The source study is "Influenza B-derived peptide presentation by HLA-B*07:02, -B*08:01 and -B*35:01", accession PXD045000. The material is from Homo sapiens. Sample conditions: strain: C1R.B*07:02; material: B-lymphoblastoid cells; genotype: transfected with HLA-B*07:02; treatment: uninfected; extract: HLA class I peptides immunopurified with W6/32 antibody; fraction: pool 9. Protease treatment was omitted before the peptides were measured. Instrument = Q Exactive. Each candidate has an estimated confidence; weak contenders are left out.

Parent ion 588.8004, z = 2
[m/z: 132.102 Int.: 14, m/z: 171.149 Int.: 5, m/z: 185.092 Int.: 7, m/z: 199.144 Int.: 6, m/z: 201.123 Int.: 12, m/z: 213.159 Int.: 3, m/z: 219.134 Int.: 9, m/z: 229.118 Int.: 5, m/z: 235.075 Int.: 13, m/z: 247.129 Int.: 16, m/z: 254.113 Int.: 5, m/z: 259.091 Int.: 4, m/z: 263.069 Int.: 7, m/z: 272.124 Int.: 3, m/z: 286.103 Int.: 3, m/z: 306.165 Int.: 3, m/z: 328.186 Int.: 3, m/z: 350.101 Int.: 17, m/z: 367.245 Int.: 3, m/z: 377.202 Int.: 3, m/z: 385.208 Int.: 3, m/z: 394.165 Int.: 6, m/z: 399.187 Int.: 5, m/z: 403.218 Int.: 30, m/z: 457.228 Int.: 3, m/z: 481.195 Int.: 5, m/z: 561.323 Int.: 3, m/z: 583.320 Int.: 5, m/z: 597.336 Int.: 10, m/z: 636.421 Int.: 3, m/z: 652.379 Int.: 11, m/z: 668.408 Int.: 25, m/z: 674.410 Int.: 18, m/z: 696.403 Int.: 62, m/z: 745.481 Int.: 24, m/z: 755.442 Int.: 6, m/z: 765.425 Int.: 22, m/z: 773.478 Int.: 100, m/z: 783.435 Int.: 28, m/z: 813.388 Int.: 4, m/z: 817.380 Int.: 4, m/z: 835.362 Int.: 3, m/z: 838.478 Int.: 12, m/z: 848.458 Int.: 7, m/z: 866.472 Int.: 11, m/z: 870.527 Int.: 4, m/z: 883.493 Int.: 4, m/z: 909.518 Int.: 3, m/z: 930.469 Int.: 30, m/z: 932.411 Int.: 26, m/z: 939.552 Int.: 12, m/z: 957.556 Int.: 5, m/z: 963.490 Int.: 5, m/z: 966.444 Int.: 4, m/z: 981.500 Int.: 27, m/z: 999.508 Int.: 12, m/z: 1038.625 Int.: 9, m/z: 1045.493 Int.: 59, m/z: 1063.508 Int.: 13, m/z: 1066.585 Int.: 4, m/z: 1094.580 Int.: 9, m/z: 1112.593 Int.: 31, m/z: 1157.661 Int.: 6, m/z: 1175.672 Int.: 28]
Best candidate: LPRETVSM(+15.99)DL (99%)
Precursor error: +0.5 ppm
From protein: Cyclic AMP-responsive element-binding protein 3 (CREB3, O43889)
Protein positions: 83-92
Protein's organism: Homo sapiens
Neutral mass: 1175.586 Da
Fragment annotation: 132.102 -> y1 +L, 247.129 -> y2 +D, 394.165 -> y3 +M(+15.99), 481.195 -> y4 +S, 1063.508 -> y9, 367.245 -> b3 +LPR, 597.336 -> b5 +ET, 696.403 -> b6 +V, 783.435 -> b7 +S, 930.469 -> b8 +M(+15.99), 1045.493 -> b9 +D, 229.118 -> y2-H2O, 999.508 -> y9-CH4SO, 765.425 -> b7-H2O, 866.472 -> b8-CH4SO, 457.228 -> b8-NH3²⁺, 981.500 -> b9-CH4SO, 668.408 -> a6, 755.442 -> a7, 350.101 -> internal SM(+15.99)D, 583.320 -> internal PRETV